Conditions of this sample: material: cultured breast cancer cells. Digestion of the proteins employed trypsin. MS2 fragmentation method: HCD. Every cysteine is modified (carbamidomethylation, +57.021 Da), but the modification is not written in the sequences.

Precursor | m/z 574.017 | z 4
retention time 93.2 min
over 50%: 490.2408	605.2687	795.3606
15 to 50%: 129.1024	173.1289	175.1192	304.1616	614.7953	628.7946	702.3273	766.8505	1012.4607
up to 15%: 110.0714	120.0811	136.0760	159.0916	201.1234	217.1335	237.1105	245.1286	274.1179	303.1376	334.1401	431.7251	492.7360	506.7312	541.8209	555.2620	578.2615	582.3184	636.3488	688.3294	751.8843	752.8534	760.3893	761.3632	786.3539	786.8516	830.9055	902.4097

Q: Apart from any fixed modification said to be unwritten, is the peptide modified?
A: Negative.

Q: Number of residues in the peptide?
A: 19 residues long.

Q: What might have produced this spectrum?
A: GGLDDFRNHPFFEGVDWER, very strong, 99%

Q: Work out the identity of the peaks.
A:
* 110.0714 = immonium H
* 120.0811 = immonium F
* 159.0916 = immonium W
* 175.1192 = y1
* 217.1335 = internal-PF-28
* 237.1105 = y3-17^2+
* 245.1286 = internal-PF
* 303.1376 = y4^2+
* 304.1616 = y2
* 334.1401 = internal-FEG
* 490.2408 = y3
* 506.7312 = b9^2+
* 555.2620 = b10^2+
* 578.2615 = internal-PFFEG
* 605.2687 = y4
* 628.7946 = b11^2+
* 702.3273 = b12^2+
* 761.3632 = b7
* 766.8505 = b13^2+
* 786.3539 = b14-18^2+
* 786.8516 = b14-17^2+
* 795.3606 = b14^2+
* 902.4097 = b16^2+
* 1012.4607 = b9

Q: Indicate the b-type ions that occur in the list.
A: b7, b9, b10, b11, b12, b13, b14 and b16.

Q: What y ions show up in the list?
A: y1, y2, y3 and y4.